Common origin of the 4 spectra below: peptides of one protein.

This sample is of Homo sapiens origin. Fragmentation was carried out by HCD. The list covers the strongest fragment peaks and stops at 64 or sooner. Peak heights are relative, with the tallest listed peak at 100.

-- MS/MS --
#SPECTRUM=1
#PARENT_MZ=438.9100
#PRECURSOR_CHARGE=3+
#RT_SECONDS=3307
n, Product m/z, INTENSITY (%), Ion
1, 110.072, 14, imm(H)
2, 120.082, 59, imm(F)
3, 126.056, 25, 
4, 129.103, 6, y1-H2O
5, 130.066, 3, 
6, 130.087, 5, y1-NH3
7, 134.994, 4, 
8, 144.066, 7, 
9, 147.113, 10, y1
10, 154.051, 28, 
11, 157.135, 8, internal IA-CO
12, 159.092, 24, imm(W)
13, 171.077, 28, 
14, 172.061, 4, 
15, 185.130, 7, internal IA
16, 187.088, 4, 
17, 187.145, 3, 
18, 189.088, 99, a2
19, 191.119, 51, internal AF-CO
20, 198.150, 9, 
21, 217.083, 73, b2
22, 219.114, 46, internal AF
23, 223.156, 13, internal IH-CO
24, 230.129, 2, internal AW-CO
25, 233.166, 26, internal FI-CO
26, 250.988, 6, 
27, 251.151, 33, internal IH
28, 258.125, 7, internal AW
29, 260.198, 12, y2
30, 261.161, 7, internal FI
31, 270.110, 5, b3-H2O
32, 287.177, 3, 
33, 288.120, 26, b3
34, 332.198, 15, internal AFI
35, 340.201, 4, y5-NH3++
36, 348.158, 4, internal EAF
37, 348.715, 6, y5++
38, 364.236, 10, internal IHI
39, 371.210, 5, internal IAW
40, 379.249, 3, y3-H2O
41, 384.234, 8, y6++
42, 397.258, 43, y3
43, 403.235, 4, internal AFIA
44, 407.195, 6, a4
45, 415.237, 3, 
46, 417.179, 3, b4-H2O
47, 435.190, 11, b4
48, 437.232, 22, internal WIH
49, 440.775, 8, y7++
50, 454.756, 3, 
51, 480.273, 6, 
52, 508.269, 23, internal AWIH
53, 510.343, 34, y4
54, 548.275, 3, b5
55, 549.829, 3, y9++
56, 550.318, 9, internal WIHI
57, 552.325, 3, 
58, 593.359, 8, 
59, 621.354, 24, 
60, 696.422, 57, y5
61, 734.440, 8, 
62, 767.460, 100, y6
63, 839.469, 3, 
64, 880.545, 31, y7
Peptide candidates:
* SEAFIAWIHIK | very likely

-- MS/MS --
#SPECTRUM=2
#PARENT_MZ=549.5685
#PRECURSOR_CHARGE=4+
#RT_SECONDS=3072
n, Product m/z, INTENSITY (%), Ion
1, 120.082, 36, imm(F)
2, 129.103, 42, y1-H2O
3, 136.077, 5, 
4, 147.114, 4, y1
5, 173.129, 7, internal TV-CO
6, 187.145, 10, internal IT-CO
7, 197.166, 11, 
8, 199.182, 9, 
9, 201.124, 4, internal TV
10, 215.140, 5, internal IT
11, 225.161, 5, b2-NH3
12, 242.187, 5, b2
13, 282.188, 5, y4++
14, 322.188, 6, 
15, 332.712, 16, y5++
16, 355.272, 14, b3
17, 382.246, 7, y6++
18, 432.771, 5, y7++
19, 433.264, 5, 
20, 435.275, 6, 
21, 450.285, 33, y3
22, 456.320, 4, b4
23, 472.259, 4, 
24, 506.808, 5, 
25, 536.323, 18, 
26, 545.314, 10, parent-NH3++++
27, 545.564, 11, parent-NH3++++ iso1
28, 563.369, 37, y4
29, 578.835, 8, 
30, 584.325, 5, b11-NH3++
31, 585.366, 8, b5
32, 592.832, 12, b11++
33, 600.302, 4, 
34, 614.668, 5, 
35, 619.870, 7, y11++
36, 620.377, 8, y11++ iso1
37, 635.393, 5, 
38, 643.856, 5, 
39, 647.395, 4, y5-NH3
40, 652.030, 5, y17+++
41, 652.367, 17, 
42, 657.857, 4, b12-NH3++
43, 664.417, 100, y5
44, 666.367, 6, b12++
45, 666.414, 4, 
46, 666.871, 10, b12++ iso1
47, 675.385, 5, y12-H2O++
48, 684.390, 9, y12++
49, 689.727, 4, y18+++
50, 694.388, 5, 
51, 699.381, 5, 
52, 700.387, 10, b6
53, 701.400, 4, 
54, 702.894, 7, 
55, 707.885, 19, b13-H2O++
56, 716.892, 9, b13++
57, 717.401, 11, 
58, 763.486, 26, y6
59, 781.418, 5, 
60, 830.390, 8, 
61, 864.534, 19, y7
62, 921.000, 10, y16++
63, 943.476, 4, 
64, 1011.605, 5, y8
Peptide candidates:
* KLITEDKEGGLFTVTLFRK | near certain

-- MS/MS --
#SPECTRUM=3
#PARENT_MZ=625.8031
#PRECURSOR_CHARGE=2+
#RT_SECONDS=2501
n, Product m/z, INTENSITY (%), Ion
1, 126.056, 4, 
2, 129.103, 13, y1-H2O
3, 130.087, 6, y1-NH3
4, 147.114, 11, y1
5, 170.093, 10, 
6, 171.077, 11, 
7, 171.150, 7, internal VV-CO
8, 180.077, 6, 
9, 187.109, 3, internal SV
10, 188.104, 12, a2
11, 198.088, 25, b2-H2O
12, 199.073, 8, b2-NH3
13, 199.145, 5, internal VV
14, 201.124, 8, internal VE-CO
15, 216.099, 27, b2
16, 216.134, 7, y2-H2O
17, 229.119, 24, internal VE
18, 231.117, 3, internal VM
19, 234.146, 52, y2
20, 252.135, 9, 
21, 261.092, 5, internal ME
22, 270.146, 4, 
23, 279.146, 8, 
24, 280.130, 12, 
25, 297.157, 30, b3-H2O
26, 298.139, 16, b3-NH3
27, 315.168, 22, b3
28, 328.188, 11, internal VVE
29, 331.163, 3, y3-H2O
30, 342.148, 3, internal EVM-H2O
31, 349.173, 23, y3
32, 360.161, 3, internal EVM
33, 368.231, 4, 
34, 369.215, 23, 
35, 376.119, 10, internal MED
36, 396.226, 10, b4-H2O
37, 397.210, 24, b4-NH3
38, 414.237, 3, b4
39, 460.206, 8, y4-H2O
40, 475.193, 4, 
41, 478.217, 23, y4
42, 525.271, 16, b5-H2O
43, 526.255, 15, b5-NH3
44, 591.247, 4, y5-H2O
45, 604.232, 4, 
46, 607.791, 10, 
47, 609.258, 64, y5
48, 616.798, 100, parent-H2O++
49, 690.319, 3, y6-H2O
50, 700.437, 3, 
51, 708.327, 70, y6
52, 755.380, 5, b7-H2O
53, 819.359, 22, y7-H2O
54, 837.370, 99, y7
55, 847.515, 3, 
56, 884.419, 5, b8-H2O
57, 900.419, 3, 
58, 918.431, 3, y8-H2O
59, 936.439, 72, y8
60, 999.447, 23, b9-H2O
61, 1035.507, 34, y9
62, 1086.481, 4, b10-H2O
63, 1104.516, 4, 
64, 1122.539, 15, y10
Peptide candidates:
* QSVVEVMEDSK | near certain

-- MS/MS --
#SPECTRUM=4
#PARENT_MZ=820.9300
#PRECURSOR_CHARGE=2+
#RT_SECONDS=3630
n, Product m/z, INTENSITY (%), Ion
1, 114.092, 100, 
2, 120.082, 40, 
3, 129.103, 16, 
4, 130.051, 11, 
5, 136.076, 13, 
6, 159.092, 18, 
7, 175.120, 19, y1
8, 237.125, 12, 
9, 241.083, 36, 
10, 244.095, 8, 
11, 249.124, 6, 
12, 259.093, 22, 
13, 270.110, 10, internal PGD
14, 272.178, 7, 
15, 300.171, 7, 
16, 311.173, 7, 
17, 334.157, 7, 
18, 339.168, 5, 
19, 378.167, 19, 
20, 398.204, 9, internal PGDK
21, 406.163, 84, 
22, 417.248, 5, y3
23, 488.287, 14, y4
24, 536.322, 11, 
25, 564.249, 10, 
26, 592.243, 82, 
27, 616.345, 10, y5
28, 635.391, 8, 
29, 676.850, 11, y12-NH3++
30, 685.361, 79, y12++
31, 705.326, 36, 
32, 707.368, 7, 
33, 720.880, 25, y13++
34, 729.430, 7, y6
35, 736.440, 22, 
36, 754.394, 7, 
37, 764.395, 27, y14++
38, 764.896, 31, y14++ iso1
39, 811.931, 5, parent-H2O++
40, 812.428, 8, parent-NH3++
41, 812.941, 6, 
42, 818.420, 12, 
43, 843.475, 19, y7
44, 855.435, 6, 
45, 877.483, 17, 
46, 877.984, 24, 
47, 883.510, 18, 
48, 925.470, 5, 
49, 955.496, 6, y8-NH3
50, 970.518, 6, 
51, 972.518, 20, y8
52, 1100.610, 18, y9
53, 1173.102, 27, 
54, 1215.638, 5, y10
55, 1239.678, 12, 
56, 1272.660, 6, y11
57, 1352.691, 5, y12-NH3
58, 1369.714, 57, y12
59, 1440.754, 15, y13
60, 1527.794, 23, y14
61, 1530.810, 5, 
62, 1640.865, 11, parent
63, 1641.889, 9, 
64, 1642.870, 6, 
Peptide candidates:
* ISAPGDKENLQALER | very likely

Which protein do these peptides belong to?
V-type proton ATPase subunit C 2 (ATP6V1C2, Q8NEY4).

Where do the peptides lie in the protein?
ISAPGDKENLQALER (7-21), QSVVEVMEDSK (73-83), KLITEDKEGGLFTVTLFRK (213-231), SEAFIAWIHIK (333-343).

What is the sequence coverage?
They account for 56 of the protein's 427 residues (13%).